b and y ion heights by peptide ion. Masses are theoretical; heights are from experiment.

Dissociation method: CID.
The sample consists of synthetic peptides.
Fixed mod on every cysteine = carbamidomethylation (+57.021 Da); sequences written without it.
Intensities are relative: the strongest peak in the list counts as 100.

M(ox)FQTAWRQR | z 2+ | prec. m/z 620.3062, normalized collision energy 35
{1092.570, 9} (y8+)
{1065.493, 100} (b8+)
{945.501, 8} (y7+)
{937.435, 55} (b7+)
{817.443, 33} (y6+)
{781.334, 23} (b6+)
{716.395, 33} (y5+)
{645.358, 38} (y4+)
{595.254, 35} (b5+)
{546.789, 64} (y8++)
{533.250, 35} (b8++)
{524.217, 31} (b4+)
{473.254, 64} (y7++)
{469.221, 14} (b7++)
{459.279, 35} (y3+)
{423.170, 57} (b3+)
{409.225, 36} (y6++)
{323.183, 6} (y4++)
{303.178, 68} (y2+)
{295.111, 29} (b2+)
{175.119, 14} (y1+)

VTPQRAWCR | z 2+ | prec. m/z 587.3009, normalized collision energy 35
{1074.526, 1} (y8+)
{999.483, 18} (b8+)
{973.478, 8} (y7+)
{876.426, 1} (y6+)
{839.452, 9} (b7+)
{748.367, 2} (y5+)
{653.373, 5} (b6+)
{592.266, 18} (y4+)
{582.336, 1} (b5+)
{537.767, 12} (y8++)
{521.229, 17} (y3+)
{500.245, 2} (b8++)
{487.243, 100} (y7++)
{438.716, 2} (y6++)
{426.235, 1} (b4+)
{420.230, 1} (b7++)
{374.687, 5} (y5++)
{335.150, 8} (y2+)
{327.190, 1} (b6++)
{298.176, 1} (b3+)
{201.123, 6} (b2+)
{175.119, 8} (y1+)

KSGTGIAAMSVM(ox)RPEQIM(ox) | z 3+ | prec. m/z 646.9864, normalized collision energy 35
{1532.756, 1} (b15+)
{1306.661, 1} (b13+)
{1253.569, 1} (y10+)
{1150.559, 1} (b12+)
{1122.528, 1} (y9+)
{1035.496, 1} (y8+)
{1003.524, 1} (b11+)
{936.428, 6} (y7+)
{905.928, 2} (y17++)
{904.456, 2} (b10+)
{887.453, 100} (b17++)
{862.412, 1} (y16++)
{833.902, 1} (y15++)
{830.911, 33} (b16++)
{817.424, 2} (b9+)
{789.392, 5} (y6+)
{783.378, 1} (y14++)
{766.882, 9} (b15++)
{754.867, 1} (y13++)
{698.325, 1} (y12++)
{686.383, 2} (b8+)
{653.834, 3} (b13++)
{633.291, 11} (y5+)
{615.346, 5} (b7+)
{575.783, 2} (b12++)
{561.768, 3} (y9++)
{544.309, 2} (b6+)
{536.238, 1} (y4+)
{518.252, 2} (y8++)
{502.266, 1} (b11++)
{468.717, 1} (y7++)
{452.731, 1} (b10++)
{431.225, 1} (b5+)
{409.215, 1} (b9++)
{407.196, 1} (y3+)
{395.200, 1} (y6++)
{374.203, 1} (b4+)
{343.695, 1} (b8++)
{308.177, 1} (b7++)
{279.137, 5} (y2+)
{273.156, 1} (b3+)
{216.134, 1} (b2+)
{216.116, 1} (b5++)

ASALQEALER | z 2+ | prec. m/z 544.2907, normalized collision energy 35
{1016.537, 1} (y9+)
{929.505, 15} (y8+)
{913.463, 11} (b9+)
{858.468, 24} (y7+)
{784.420, 15} (b8+)
{745.384, 100} (y6+)
{671.336, 14} (b7+)
{617.325, 70} (y5+)
{600.299, 13} (b6+)
{508.772, 10} (y9++)
{488.283, 35} (y4+)
{471.256, 18} (b5+)
{465.256, 27} (y8++)
{429.738, 13} (y7++)
{417.246, 29} (y3+)
{373.196, 8} (y6++)
{343.198, 23} (b4+)
{304.162, 26} (y2+)
{230.114, 11} (b3+)
{175.119, 7} (y1+)
{159.076, 1} (b2+)

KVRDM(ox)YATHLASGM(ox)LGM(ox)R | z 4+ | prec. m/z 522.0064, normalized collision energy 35
{1118.541, 1} (b9+)
{981.482, 1} (b8+)
{967.470, 3} (y9+)
{929.424, 1} (y16++)
{882.432, 3} (b16++)
{880.435, 1} (b7+)
{854.386, 31} (y8+)
{851.373, 1} (y15++)
{809.397, 1} (b6+)
{797.379, 37} (b14++)
{793.860, 9} (y14++)
{783.349, 59} (y7+)
{723.862, 23} (b13++)
{720.342, 12} (y13++)
{696.317, 21} (y6+)
{695.351, 6} (b12++)
{652.974, 53} (y17+++)
{651.835, 32} (b11++)
{646.334, 7} (b5+)
{639.295, 15} (y5+)
{638.810, 4} (y12++)
{637.636, 8} (b17+++)
{619.952, 4} (y16+++)
{616.316, 20} (b10++)
{603.292, 4} (y11++)
{569.617, 6} (b15+++)
{559.774, 77} (b9++)
{552.768, 4} (y10++)
{531.922, 19} (b14+++)
{529.576, 5} (y14+++)
{499.299, 16} (b4+)
{492.260, 55} (y4+)
{491.245, 5} (b8++)
{484.239, 22} (y9++)
{482.910, 30} (b13+++)
{463.903, 21} (b12+++)
{434.892, 100} (b11+++)
{427.697, 6} (y8++)
{411.213, 55} (b10+++)
{405.202, 2} (b6++)
{392.178, 10} (y7++)
{384.272, 1} (b3+)
{379.176, 60} (y3+)
{373.519, 19} (b9+++)
{368.848, 1} (y10+++)
{348.662, 4} (y6++)
{322.154, 5} (y2+)
{320.151, 7} (y5++)
{294.150, 1} (b7+++)
{270.471, 1} (b6+++)
{250.153, 5} (b4++)
{246.634, 5} (y4++)
{228.171, 1} (b2+)
{216.116, 1} (b5+++)
{190.092, 1} (y3++)
{175.119, 5} (y1+)
{167.104, 1} (b4+++)

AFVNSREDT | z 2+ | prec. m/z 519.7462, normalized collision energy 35
{967.448, 1} (y8+)
{919.427, 17} (b8+)
{820.380, 89} (y7+)
{804.400, 17} (b7+)
{721.311, 100} (y6+)
{675.357, 11} (b6+)
{607.268, 29} (y5+)
{484.228, 12} (y8++)
{460.217, 59} (b8++)
{432.224, 8} (b4+)
{410.693, 42} (y7++)
{402.704, 12} (b7++)
{364.135, 3} (y3+)
{361.159, 1} (y6++)
{338.182, 1} (b6++)
{318.181, 23} (b3+)
{304.138, 1} (y5++)
{260.622, 1} (y4++)
{235.092, 4} (y2+)
{219.113, 53} (b2+)

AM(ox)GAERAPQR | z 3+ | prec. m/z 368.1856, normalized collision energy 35
{703.319, 1} (b7+)
{627.369, 1} (y5+)
{516.256, 10} (y9++)
{476.181, 1} (b5+)
{471.267, 1} (y4+)
{464.719, 1} (b9++)
{442.738, 100} (y8++)
{414.228, 2} (y7++)
{400.230, 2} (y3+)
{378.709, 3} (y6++)
{352.163, 1} (b7++)
{347.138, 36} (b4+)
{316.645, 1} (b6++)
{314.188, 2} (y5++)
{276.101, 1} (b3+)
{236.137, 1} (y4++)
{219.080, 5} (b2+)
{200.619, 1} (y3++)
{175.119, 1} (y1+)

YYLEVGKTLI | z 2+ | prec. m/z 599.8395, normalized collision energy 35
{1067.577, 90} (b9+)
{1035.609, 2} (y9+)
{954.493, 41} (b8+)
{872.545, 91} (y8+)
{853.445, 17} (b7+)
{759.461, 51} (y7+)
{725.350, 10} (b6+)
{668.329, 56} (b5+)
{630.419, 55} (y6+)
{569.261, 46} (b4+)
{534.292, 55} (b9++)
{531.350, 100} (y5+)
{518.308, 2} (y9++)
{477.750, 11} (b8++)
{474.329, 12} (y4+)
{440.218, 26} (b3+)
{436.776, 6} (y8++)
{427.226, 2} (b7++)
{346.234, 5} (y3+)
{327.134, 54} (b2+)
{266.179, 1} (y5++)
{245.186, 8} (y2+)